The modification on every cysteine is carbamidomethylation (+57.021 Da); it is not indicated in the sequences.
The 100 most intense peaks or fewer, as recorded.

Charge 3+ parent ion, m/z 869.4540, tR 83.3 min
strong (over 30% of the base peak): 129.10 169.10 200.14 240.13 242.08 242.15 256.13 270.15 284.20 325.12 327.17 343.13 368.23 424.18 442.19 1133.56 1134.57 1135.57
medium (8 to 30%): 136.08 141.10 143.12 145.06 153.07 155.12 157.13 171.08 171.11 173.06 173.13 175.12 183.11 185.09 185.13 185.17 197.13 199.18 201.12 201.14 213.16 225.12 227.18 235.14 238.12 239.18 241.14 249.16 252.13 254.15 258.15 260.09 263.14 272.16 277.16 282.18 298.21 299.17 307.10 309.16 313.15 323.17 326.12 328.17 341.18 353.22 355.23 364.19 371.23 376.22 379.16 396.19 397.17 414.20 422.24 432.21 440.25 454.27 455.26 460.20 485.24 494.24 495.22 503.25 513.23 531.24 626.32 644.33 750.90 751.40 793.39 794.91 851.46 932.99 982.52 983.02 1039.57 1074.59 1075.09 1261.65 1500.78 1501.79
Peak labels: 175.12: y1 +R | 494.24: y4 +STM | 793.39: y7 +GLE | 1133.56: y11 | 1261.65: y12 +K | 1500.78: y15 +PAA | 750.90: y15²⁺ | 173.06: b2 +N(deam)G | 260.09: b3 +S | 460.20: b5 +TV | 531.24: b6 +A | 644.33: b7 +L | 242.08: b3-H2O | 343.13: b4-H2O | 442.19: b5-H2O | 513.23: b6-H2O | 626.32: b7-H2O | 145.06: a2 | 432.21: a5 | 503.25: a6 | 238.12: SPA-H2O internal | 240.13: PAA internal | 254.15: TVA-H2O internal | 256.13: SPA internal | 272.16: TVA internal | 284.20: VAL internal | 327.17: SPAA internal | 341.18: PAAT internal | 364.19: YLS internal | 368.23: PAAK internal | 376.22: LVY internal | 136.08: imm. Y | 241.14: PAA internal 13C | 328.17: SPAA internal 13C | 1134.57: y11 13C | 1135.57: y11 13C2 | 1501.79: y15 13C
Match: N(deam)GSTVALVYLSPAAKPAATGLESTMR
Posterior probability: 0.99
Other candidates: none
PTMs: deamidation on N1
Chemical formula: C113H188N30O38S
Matched intensity: 45%
Residues the ladder does not order: N1-G2, T4-V5, V8-S11, P12-A14, P16-T19, G20-E22, S23-M25

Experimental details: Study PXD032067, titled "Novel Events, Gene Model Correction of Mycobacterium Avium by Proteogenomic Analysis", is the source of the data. Organism(s): Mycobacterium avium 104. Conditions of this sample: strain: 104 (cyan fluorescent protein plasmid); material: cells (cell pellet lysate); medium: 7H9 with albumin dextrose catalase, glycerol, Tween80, kanamycin; time: mid-log phase. The peptides come from proteins digested with trypsin. Analysis was carried out on Orbitrap Fusion.